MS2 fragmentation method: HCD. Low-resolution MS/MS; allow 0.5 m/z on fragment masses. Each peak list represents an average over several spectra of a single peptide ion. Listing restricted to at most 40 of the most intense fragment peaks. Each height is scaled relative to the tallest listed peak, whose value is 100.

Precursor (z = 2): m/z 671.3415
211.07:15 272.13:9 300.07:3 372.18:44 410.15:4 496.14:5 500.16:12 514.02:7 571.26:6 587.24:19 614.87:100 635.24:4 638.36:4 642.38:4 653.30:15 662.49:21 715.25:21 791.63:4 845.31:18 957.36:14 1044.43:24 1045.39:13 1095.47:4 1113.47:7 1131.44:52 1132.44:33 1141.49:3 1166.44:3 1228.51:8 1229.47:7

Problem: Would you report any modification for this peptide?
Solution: Nope.

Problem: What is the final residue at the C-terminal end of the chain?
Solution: R = arginine.

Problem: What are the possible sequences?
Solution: LPSSLEQSHTSR
Match probability: 0.99

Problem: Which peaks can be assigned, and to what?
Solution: b2 211.07; y4 500.16; y5 587.24; y11++ 614.87; parent-H2O++ 662.49; y6 715.25; y8 957.36; y9 1044.43; y9 13C 1045.39; y10-H2O 1113.47; y10 1131.44; y10 13C 1132.44; y11 1228.51; y11 13C 1229.47